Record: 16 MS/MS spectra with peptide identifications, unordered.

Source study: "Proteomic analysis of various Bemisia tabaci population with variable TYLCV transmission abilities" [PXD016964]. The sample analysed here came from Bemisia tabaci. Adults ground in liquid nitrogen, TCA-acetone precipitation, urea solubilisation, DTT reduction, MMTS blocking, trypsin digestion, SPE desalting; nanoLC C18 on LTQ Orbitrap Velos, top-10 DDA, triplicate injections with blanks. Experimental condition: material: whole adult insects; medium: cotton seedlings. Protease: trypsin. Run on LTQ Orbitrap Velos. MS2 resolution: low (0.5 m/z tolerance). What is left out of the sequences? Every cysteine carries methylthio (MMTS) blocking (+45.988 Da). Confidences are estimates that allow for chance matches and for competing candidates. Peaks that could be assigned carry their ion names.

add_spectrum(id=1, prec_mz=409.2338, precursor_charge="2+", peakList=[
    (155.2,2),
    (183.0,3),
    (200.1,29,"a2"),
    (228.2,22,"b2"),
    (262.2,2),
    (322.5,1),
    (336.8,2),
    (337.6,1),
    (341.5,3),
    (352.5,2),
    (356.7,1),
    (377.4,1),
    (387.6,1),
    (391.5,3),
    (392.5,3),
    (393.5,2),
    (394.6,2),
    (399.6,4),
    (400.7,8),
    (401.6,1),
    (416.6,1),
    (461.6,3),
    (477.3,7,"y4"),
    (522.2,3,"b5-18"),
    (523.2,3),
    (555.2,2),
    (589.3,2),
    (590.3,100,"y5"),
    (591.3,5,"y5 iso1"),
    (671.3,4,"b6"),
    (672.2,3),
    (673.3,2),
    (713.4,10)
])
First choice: NIIQAMK
P(correct): 95%
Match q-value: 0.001
Species: Bemisia tabaci
Stretches of unproven order: N1-I2, Q4-M6

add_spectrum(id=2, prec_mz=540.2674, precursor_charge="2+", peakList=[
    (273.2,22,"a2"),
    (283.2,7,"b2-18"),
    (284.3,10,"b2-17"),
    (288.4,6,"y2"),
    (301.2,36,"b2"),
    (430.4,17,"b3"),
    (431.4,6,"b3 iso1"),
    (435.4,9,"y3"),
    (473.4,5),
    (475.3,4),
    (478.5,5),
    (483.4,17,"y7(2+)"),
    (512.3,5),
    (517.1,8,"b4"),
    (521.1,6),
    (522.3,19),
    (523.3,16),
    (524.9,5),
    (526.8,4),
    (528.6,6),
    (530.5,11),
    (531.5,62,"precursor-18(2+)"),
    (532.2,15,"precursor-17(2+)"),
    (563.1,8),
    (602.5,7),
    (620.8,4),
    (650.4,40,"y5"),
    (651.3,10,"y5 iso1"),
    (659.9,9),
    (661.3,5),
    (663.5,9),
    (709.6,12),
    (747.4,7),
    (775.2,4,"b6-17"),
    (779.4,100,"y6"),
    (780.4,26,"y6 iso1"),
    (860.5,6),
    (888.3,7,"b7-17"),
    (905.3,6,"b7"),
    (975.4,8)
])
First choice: NWESQFLR
P(correct): 99%
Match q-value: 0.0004
Species: Bemisia tabaci
Stretches of unproven order: none

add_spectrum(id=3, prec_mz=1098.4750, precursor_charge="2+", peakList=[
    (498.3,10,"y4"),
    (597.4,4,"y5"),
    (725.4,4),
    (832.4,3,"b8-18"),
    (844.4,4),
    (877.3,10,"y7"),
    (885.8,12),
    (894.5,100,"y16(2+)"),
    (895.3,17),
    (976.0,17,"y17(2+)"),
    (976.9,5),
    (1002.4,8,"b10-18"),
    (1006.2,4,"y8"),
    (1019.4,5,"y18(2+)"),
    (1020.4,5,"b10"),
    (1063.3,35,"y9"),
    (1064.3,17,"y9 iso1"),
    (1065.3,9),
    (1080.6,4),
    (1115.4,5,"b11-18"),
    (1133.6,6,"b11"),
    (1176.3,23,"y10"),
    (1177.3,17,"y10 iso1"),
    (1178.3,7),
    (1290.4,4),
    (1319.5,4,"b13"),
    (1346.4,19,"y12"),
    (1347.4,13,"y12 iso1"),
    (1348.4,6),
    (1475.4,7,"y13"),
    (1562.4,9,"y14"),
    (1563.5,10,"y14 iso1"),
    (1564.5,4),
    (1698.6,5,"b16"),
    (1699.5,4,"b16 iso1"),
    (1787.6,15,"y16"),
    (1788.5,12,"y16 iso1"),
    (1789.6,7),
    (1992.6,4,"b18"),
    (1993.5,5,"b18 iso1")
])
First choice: ASSYPQSEGILGECMVMYGK
P(correct): 99%
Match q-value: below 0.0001
Species: Bemisia tabaci
Stretches of unproven order: A1-S2, P5-Q6, G9-I10, C14-M15, M17-Y18, G19-K20

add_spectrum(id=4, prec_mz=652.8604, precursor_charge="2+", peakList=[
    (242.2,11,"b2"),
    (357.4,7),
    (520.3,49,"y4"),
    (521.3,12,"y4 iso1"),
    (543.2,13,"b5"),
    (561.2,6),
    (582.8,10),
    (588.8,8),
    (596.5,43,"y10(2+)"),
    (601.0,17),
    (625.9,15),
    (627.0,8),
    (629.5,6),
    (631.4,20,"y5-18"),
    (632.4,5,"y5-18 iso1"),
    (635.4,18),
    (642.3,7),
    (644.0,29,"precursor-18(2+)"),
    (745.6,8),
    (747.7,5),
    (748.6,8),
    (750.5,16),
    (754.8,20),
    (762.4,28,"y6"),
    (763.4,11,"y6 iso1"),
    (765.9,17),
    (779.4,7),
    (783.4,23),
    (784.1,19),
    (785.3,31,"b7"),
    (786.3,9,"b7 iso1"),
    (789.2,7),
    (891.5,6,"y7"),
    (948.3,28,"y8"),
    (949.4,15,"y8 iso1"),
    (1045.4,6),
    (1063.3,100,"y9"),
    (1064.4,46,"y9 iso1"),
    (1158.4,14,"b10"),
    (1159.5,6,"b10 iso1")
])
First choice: LKDGELEPYLK
P(correct): 99%
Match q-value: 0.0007
Species: Bemisia tabaci
Stretches of unproven order: L6-E7, P8-L10

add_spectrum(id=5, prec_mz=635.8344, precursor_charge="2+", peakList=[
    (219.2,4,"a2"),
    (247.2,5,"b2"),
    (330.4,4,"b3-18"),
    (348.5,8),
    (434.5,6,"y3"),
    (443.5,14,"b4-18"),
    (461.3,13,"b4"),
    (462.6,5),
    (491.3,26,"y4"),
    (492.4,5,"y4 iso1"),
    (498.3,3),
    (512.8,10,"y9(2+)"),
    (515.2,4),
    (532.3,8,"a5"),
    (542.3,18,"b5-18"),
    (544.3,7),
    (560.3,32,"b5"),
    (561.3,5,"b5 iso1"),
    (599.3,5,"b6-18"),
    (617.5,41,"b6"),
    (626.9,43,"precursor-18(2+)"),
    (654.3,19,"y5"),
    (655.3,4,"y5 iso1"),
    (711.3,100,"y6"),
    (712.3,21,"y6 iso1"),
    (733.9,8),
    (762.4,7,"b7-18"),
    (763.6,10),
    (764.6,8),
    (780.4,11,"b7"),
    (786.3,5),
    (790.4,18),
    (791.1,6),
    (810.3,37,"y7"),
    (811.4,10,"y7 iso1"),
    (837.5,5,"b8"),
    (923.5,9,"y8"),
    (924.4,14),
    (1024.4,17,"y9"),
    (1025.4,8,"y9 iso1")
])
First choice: FVTLVGYGMQR
P(correct): 99%
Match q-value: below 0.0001
Species: Bemisia tabaci
Stretches of unproven order: F1-V2, M9-R11

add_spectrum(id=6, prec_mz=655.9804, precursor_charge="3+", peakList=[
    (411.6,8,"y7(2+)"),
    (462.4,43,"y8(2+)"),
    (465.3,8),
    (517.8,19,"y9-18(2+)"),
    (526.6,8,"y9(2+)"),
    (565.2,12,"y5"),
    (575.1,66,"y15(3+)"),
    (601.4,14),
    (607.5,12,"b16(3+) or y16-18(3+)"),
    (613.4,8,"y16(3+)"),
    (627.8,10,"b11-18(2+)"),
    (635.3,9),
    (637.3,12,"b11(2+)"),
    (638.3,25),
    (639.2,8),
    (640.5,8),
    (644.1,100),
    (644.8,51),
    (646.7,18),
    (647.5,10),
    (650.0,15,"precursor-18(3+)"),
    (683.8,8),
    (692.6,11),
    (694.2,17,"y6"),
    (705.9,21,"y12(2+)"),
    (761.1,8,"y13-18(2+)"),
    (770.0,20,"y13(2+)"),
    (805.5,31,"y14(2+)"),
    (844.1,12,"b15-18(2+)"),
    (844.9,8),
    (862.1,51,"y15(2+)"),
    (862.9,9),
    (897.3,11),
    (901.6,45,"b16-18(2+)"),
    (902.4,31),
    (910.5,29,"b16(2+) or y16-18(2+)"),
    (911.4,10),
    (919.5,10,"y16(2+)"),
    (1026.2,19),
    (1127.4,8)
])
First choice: QDLAQSRDETKETAMDK
P(correct): 99%
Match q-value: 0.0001
Species: Bemisia tabaci
Stretches of unproven order: S6-D8, T13-K17

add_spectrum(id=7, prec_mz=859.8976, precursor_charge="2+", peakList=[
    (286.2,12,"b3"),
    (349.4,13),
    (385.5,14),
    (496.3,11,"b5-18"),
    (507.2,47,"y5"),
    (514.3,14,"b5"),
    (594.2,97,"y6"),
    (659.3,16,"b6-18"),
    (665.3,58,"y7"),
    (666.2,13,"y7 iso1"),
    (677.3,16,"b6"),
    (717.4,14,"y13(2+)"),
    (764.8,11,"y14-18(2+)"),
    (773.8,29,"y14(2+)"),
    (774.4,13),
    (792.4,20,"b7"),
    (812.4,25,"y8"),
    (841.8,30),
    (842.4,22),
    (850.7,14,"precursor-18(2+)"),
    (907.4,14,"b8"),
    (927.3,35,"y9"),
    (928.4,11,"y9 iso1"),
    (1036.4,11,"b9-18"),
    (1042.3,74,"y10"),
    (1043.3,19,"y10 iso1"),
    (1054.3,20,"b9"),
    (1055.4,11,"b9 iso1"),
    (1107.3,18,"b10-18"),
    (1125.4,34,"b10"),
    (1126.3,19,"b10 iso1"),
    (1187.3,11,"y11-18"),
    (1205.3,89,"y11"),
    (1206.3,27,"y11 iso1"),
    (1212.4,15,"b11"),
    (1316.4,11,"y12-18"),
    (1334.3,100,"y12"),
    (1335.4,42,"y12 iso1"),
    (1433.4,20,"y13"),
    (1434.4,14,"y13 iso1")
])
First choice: TALVEYDDFASGTSSR
P(correct): 99%
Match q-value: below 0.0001
Species: Bemisia tabaci
Stretches of unproven order: T1-A2, G12-R16

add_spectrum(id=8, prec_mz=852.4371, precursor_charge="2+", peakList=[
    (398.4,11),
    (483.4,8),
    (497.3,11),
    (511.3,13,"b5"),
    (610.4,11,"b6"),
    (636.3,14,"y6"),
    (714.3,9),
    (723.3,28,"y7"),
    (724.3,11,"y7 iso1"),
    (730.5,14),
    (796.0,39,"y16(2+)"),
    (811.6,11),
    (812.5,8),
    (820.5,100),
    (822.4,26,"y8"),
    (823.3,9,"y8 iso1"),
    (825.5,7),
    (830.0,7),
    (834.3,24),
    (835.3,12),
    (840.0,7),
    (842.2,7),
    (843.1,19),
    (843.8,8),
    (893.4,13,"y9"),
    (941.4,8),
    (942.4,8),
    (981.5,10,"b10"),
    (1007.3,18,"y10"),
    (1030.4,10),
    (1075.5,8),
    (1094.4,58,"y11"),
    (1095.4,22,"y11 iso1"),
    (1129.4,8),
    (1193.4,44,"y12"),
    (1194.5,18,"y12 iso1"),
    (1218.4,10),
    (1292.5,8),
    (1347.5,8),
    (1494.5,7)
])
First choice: IPSNVVSNAVSSAM(+15.99)SPK
P(correct): 99%
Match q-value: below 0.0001
Species: Bemisia tabaci
Stretches of unproven order: P2-V5, S12-K17

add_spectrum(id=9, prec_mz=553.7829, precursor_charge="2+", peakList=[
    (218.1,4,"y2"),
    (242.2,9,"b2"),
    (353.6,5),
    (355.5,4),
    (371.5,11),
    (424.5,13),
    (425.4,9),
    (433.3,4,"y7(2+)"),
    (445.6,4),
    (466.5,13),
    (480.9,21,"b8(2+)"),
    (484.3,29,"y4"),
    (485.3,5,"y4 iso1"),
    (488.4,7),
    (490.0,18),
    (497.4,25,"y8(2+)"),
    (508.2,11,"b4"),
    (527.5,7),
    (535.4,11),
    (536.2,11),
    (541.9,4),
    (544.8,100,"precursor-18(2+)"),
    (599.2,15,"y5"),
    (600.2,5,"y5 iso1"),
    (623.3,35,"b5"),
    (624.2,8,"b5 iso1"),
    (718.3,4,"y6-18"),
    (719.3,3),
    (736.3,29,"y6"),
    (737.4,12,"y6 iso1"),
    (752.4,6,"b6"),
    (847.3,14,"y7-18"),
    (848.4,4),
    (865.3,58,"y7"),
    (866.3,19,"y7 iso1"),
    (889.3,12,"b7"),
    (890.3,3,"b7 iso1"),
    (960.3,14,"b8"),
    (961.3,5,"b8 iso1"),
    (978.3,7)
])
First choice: LKEHDEHAK
P(correct): 99%
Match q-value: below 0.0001
Species: Bemisia tabaci
Stretches of unproven order: none

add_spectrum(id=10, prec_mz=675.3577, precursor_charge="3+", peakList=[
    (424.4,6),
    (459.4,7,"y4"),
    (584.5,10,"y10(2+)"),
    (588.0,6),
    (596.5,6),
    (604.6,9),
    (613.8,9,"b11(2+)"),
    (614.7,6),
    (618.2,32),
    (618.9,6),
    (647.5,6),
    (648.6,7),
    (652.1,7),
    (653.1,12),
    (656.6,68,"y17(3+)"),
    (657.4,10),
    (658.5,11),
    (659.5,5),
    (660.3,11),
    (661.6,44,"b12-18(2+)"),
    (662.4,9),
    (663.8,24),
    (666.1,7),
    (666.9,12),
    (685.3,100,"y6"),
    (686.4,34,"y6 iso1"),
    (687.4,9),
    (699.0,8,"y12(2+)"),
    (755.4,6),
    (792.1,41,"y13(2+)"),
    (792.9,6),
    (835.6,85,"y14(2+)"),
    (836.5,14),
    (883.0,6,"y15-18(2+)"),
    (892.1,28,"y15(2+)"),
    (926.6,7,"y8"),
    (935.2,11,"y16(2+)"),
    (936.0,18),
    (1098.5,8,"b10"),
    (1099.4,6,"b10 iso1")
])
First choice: GPSLSWNDIQKLPENAVR
P(correct): 99%
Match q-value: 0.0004
Stretches of unproven order: N7-D8, I9-Q10, P13-E14, N15-R18

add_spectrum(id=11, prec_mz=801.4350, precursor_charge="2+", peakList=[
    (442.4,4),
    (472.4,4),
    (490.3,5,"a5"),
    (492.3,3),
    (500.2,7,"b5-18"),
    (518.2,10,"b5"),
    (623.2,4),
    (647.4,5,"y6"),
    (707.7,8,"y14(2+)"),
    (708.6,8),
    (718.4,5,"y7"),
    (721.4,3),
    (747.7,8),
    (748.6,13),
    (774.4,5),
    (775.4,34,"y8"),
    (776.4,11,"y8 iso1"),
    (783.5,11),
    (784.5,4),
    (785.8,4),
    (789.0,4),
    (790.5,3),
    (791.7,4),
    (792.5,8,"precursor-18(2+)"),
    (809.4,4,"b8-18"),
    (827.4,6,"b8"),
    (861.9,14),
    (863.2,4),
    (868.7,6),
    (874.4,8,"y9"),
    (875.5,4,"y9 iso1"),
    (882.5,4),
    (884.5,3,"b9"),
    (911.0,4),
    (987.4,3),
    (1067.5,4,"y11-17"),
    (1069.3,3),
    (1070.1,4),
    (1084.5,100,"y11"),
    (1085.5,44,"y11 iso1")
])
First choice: MGESLPLVGANTITAK
P(correct): 99%
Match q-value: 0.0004
Species: Bemisia tabaci
Stretches of unproven order: M1-G2, E3-L5, P6-L7, N11-K16

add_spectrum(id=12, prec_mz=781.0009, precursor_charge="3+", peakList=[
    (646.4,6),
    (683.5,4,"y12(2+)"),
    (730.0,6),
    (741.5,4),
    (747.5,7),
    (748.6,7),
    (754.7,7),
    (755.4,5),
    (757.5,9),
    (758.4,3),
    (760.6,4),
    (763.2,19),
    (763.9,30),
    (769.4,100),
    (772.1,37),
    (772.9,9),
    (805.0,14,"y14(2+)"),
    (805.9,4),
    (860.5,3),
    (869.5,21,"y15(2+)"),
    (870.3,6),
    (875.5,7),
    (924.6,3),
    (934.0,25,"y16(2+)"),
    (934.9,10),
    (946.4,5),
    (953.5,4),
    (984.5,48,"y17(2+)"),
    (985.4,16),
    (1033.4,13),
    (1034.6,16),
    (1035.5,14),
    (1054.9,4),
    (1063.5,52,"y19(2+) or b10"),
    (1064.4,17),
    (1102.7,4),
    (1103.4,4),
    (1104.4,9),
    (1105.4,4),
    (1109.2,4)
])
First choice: TNGTTEENESEEVSDACPVKR
P(correct): 90%
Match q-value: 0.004
Species: Bemisia tabaci
Stretches of unproven order: T1-T4, N8-E9, S10-R21

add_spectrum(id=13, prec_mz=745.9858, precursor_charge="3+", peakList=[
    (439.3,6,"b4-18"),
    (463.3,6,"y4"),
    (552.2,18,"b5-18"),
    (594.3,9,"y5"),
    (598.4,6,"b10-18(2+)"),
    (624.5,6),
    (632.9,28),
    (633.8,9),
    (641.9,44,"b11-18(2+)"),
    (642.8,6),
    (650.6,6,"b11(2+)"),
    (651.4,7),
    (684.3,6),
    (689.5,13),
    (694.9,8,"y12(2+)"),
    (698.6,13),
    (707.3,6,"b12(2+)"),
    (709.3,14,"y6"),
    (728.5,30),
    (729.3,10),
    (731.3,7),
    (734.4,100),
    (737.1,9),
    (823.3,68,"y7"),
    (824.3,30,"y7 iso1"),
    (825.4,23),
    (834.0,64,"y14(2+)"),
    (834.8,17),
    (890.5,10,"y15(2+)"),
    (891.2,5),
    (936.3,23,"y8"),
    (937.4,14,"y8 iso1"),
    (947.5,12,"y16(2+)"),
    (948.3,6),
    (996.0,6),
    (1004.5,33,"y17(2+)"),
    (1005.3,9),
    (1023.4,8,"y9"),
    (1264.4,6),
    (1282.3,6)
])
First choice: EVNNICEHNNSINDMQTSK
P(correct): 99%
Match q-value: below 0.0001
Species: Bemisia tabaci
Stretches of unproven order: E1-V2, C6-E7, H8-N10, Q16-K19

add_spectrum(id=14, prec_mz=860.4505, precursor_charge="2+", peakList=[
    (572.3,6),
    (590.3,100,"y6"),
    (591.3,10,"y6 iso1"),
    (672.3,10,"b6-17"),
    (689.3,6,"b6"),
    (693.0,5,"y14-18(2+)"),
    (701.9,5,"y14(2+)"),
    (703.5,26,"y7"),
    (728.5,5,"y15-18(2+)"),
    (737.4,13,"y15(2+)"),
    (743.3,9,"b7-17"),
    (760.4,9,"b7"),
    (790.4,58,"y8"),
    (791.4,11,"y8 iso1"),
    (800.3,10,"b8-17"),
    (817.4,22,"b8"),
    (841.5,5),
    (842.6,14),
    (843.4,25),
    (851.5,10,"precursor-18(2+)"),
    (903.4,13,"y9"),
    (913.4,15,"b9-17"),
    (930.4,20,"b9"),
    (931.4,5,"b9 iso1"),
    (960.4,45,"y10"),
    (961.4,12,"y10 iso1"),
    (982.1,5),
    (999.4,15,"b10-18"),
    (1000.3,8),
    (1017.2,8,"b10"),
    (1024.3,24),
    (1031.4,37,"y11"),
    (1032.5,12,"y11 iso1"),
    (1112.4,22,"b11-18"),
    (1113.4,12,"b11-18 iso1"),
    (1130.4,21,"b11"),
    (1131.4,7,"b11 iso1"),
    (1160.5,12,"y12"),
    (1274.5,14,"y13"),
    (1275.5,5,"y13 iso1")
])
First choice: VFAQNEAGLSLPSTASK
P(correct): 99%
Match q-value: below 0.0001
Species: Bemisia tabaci
Stretches of unproven order: V1-F2, P12-K17

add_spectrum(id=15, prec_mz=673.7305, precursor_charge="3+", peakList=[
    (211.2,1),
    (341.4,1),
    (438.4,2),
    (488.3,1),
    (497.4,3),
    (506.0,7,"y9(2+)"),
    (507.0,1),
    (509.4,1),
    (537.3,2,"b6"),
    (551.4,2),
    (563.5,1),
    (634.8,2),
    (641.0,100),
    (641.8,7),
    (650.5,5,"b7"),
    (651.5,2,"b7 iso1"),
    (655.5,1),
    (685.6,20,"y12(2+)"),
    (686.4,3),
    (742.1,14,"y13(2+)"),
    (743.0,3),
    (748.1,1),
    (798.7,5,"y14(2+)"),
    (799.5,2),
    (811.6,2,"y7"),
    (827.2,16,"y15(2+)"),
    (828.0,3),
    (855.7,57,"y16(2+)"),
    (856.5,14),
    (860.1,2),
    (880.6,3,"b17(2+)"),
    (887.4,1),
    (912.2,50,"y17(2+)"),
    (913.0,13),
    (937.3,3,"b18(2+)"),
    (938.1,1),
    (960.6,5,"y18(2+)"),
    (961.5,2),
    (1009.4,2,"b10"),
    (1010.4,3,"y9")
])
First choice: VPLGGLIPFDQAANRPILK
P(correct): 99%
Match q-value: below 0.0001
Species: Bemisia tabaci
Stretches of unproven order: P8-D10, Q11-A12, A13-I17

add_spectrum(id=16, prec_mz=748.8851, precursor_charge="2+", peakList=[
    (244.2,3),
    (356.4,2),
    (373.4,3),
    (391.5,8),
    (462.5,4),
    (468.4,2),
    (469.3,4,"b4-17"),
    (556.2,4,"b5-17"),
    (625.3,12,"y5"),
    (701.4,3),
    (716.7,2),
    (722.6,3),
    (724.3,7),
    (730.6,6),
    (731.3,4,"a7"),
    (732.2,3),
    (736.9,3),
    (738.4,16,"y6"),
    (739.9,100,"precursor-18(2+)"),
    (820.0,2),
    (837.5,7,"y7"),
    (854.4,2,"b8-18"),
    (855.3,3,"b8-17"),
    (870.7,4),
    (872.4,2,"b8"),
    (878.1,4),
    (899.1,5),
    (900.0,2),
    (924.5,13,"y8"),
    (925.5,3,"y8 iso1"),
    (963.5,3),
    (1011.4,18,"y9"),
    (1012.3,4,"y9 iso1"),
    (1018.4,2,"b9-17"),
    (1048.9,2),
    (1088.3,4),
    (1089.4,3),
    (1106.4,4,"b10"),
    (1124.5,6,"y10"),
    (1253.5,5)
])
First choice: QDELSSVLYAFPK
P(correct): 99%
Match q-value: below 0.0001
Species: Bemisia tabaci
Stretches of unproven order: Q1-E3, Y9-A10, F11-K13